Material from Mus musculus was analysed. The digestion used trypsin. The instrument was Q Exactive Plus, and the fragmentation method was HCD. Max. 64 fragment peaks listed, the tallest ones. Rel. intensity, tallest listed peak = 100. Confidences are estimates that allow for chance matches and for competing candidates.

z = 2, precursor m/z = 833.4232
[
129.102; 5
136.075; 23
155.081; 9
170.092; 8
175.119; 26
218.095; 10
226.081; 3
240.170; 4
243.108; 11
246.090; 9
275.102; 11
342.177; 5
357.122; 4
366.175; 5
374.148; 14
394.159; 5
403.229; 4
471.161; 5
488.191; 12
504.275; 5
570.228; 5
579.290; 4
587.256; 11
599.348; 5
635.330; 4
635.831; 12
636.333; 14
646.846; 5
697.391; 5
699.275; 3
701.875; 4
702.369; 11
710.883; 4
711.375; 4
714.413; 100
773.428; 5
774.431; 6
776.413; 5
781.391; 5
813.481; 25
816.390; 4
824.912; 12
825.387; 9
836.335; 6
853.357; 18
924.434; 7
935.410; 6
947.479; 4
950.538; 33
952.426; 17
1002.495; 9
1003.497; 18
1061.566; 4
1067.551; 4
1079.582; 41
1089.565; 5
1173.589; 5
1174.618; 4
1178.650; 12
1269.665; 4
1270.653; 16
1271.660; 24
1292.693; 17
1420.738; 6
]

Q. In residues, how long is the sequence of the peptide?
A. 14 amino acid residues.

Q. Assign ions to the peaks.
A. 175.119 [y1 +R]; 403.229 [y3 +LD]; 504.275 [y4 +T]; 714.413 [y6 +PL]; 813.481 [y7 +V]; 950.538 [y8 +H]; 1079.582 [y9 +E]; 1178.650 [y10 +V]; 1292.693 [y11 +N]; 646.846 [y11++]; 1420.738 [y12 +Q]; 710.883 [y12++]; 246.090 [b2 +NM]; 374.148 [b3 +Q]; 488.191 [b4 +N]; 587.256 [b5 +V]; 853.357 [b7 +EH]; 952.426 [b8 +V]; 599.348 [y5-H2O]; 697.391 [y6-NH3]; 1061.566 [y9-H2O]; 701.875 [y12-H2O++]; 702.369 [y12-NH3++]; 357.122 [b3-NH3]; 471.161 [b4-NH3]; 570.228 [b5-NH3]; 699.275 [b6-NH3]; 836.335 [b7-NH3]; 218.095 [a2]; 924.434 [a8]; 824.912 [parent-NH3++]; 243.108 [internal QN]; 342.177 [internal QNV]; 366.175 [internal VEH]

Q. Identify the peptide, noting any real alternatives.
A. NMQNVEHVPLTLDR
ID confidence: almost certain